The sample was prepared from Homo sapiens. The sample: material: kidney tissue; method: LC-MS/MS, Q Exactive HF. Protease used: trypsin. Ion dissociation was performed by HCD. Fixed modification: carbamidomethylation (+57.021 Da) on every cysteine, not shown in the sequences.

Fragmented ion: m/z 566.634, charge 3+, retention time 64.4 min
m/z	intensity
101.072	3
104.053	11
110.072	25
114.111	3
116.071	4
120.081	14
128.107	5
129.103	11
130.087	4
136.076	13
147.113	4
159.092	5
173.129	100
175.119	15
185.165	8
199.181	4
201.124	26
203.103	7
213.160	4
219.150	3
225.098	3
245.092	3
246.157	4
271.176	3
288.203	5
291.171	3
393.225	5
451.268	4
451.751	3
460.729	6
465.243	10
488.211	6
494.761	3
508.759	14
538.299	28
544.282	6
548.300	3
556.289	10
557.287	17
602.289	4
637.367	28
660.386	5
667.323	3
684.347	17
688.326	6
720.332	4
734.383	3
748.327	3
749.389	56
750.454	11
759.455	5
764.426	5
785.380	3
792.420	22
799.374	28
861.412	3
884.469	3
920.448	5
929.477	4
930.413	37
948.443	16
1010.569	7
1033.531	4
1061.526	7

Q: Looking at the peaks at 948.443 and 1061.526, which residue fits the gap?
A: The gap comes to 113.083. The residue that fits is leucine or isoleucine (L/I), residue mass 113.084.

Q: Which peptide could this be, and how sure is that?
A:
* SISERDPYLVSYLR	high

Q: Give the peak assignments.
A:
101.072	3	none
104.053	11	none
110.072	25	none
114.111	3	none
116.071	4	none
120.081	14	none
128.107	5	none
129.103	11	none
130.087	4	none
136.076	13	immonium Y
147.113	4	none
159.092	5	none
173.129	100	a2
175.119	15	y1
185.165	8	internal-LV-CO
199.181	4	none
201.124	26	b2
203.103	7	none
213.160	4	internal-LV
219.150	3	none
225.098	3	none
245.092	3	none
246.157	4	none
271.176	3	y2-NH3
288.203	5	y2
291.171	3	none
393.225	5	none
451.268	4	y3
451.751	3	none
460.729	6	none
465.243	10	none
488.211	6	internal-SERD
494.761	3	none
508.759	14	none
538.299	28	y4
544.282	6	none
548.300	3	none
556.289	10	none
557.287	17	none
602.289	4	none
637.367	28	y5
660.386	5	none
667.323	3	none
684.347	17	none
688.326	6	b6
720.332	4	none
734.383	3	none
748.327	3	none
749.389	56	y12 2+
750.454	11	y6
759.455	5	none
764.426	5	none
785.380	3	b7
792.420	22	none
799.374	28	none
861.412	3	none
884.469	3	none
920.448	5	a8
929.477	4	none
930.413	37	none
948.443	16	b8
1010.569	7	y8
1033.531	4	a9
1061.526	7	b9

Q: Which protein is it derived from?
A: Caspase recruitment domain-containing protein 8 (CARD8, Q9Y2G2), residues 520 to 533.